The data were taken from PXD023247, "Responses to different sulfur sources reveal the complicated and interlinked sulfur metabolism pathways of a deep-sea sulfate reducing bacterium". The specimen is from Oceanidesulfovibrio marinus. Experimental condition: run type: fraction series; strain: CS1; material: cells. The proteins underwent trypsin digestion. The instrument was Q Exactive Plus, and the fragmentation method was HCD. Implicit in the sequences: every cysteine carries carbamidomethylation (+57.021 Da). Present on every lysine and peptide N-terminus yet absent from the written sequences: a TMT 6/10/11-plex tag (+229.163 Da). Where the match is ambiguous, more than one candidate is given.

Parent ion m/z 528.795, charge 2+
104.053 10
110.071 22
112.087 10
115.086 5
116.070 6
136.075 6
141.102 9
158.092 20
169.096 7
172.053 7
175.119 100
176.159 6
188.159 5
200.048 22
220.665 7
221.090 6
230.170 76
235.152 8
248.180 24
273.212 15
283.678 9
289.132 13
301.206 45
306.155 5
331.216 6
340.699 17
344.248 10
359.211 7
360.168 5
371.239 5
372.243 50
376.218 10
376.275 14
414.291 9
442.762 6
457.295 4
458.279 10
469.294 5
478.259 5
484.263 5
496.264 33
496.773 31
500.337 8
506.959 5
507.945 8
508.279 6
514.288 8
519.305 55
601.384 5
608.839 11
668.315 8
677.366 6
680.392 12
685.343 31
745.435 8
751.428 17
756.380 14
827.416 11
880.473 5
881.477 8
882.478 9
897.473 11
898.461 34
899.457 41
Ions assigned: y1 = 175.119 | whole tag = 230.170 | b2 = 372.243 | b1 = 301.206 | y6 = 685.343 | y1-NH3 = 158.092 | b6 = 751.428 | a1 = 273.212 | y7 = 756.380 | y2-NH3 = 289.132 | b5 = 680.392 | M immonium = 104.053 | R-NH3 immonium = 112.087 | a2 = 344.248 | y6-NH3 = 668.315 | b3 = 469.294 | y2 = 306.155 | y3-NH3 = 360.168
Sequences that fit: {"AAPPNAMR": "99%"}
Elemental formula: C42[13C]4H78N13[15N]O12S
Matched intensity: 45%
Bonds covered: 6 of 7
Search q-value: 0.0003
Precursor neutral mass: 1055.575 Da